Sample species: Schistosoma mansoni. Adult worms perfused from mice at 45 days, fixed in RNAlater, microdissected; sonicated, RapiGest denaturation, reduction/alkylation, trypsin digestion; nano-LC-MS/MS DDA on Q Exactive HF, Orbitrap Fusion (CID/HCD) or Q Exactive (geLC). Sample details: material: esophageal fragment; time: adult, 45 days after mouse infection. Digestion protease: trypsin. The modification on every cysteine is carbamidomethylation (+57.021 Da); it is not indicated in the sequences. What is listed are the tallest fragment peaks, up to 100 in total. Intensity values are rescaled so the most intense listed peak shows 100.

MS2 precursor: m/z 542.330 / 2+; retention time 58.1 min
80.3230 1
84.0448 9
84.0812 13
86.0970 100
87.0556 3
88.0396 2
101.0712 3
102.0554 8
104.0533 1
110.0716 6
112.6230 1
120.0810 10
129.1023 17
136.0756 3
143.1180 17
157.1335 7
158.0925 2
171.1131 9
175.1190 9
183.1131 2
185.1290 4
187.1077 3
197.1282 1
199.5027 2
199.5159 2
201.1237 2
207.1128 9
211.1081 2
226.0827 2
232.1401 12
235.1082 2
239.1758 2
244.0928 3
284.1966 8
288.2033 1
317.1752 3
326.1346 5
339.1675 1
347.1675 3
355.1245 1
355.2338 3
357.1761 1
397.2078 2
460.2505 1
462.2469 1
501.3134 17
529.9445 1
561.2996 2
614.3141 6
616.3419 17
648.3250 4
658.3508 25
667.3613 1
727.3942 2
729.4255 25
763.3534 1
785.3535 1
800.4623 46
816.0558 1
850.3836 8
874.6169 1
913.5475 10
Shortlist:
1) GIIAIDNVLR (near certain)
Modified residues: none
Formula: C48H86N14O14
Calculated mass: 1082.6448 Da
Explained intensity: 60%
Bonds covered: 7 of 9
Source protein: Catechol-O-methyltransferase domain containing 1 (A0A5K4F3Z0)
Position in protein: 175-184
Taxon: Schistosoma mansoni
Order taken from the database: G1-I2, N7-V8
Peak labels:
175.1190 y1 +R
288.2033 y2 +L
501.3134 y4 +NV
616.3419 y5 +D
729.4255 y6 +I
800.4623 y7 +A
913.5475 y8 +I
171.1131 b2 +GI
284.1966 b3 +I
355.2338 b4 +A
158.0925 y1-17
143.1180 a2
157.1335 internal-IA-28
185.1290 internal-IA
86.0970 Imm-L/I
87.0556 Imm-N
88.0396 Imm-D
Likely interfering peptide: SFSDWTWR/2 at m/z 542.75, with b2 235.1082, y3 462.2469, y4 648.3250, y5 763.3534, y6 850.3836